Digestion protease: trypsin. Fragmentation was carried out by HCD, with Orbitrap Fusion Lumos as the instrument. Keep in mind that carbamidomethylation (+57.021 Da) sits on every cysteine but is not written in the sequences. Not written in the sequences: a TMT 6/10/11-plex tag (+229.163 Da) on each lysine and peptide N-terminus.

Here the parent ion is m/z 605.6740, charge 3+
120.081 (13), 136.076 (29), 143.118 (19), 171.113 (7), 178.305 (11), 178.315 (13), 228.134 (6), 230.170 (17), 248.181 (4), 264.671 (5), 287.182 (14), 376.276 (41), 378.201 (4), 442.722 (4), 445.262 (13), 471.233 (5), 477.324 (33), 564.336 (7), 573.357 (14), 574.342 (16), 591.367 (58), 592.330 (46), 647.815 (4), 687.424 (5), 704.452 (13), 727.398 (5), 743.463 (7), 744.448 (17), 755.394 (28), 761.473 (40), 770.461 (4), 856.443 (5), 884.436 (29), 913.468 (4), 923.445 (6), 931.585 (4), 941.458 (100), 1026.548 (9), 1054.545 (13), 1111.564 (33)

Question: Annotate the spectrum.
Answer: [(376.28, "y(1)"), (477.32, "y(2)"), (591.37, "y(3)"), (704.45, "y(4)"), (761.47, "y(5)"), (931.59, "y(7)"), (445.26, "b(2)"), (592.33, "b(3)"), (755.39, "b(4)"), (884.44, "b(5)"), (941.46, "b(6)"), (1054.55, "b(7)"), (1111.56, "b(8)"), (573.36, "y(3)-H2O"), (574.34, "y(3)-NH3"), (287.18, "y(3)-H2O^2+"), (687.42, "y(4)-NH3"), (743.46, "y(5)-H2O"), (744.45, "y(5)-NH3"), (923.45, "b(6)-H2O"), (564.34, "a(3)"), (727.40, "a(4)"), (856.44, "a(5)"), (913.47, "a(6)"), (1026.55, "a(7)"), (143.12, "internal-GI-CO"), (171.11, "internal-GI"), (228.13, "internal-LN"), (120.08, "imm. F"), (136.08, "imm. Y"), (230.17, "cleaved tag")]

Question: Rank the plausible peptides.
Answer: TNFYEGIGLNTK, 0.99

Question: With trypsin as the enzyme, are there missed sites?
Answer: No site was missed.

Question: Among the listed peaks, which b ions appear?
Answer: b2, b3, b4, b5, b6, b7 and b8.